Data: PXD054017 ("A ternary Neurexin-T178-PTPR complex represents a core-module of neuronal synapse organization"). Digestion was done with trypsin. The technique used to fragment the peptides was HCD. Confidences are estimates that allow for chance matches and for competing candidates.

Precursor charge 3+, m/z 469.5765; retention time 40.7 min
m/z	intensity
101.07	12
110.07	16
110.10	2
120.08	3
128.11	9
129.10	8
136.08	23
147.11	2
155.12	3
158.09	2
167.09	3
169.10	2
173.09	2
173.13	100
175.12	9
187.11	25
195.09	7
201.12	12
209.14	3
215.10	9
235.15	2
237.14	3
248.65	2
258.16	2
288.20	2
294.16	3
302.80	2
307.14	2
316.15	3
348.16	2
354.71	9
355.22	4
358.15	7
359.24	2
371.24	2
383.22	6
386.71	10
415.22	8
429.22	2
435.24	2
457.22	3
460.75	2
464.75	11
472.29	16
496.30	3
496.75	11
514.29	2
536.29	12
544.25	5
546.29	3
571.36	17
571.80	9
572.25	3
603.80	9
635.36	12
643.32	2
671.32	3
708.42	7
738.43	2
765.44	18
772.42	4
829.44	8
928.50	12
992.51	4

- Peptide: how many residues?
  Its length is 12 residues.

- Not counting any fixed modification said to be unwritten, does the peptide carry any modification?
  Yes. Modification list: oxidation on M11.

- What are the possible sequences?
  TVDVYGHVTLM(+15.99)R, very high

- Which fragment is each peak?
  173.13 -> a2; 187.11 -> internal VD-CO; 136.08 -> immonium Y; 765.44 -> y7-CH4SO; 571.36 -> y5-CH4SO; 472.29 -> y4-CH4SO; 110.07 -> immonium H; 201.12 -> b2; 536.29 -> y4; 635.36 -> y5; 928.50 -> y8-CH4SO; 496.75 -> y8²⁺; 464.75 -> y8-CH4SO²⁺; 386.71 -> y6²⁺; 603.80 -> y10²⁺; 175.12 -> y1; 215.10 -> internal VD; 571.80 -> y10-CH4SO²⁺; 354.71 -> y6-CH4SO²⁺; 829.44 -> y7; 415.22 -> b4; 708.42 -> y6-CH4SO; 195.09 -> internal GH; 358.15 -> internal YGH; 992.51 -> y8; 772.42 -> y6; 546.29 -> y9²⁺; 316.15 -> b3; 294.16 -> internal GHV; 167.09 -> internal GH-CO; 457.22 -> internal VYGH; 237.14 -> internal HV; 209.14 -> internal HV-CO; 371.24 -> y3-CH4SO; 514.29 -> y9-CH4SO²⁺; 258.16 -> y2-CH4SO; 435.24 -> y3; 158.09 -> y1-NH3

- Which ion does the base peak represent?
  The signal at m/z 173.13 corresponds to a2, namely the first 2 residues (TV), charge 1+, minus CO.

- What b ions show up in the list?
  b2, b3 and b4.

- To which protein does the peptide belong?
  Receptor-type tyrosine-protein phosphatase S (Ptprs, B0V2N1, Mus musculus), residues 1573 to 1584 (shared; other genes: 4).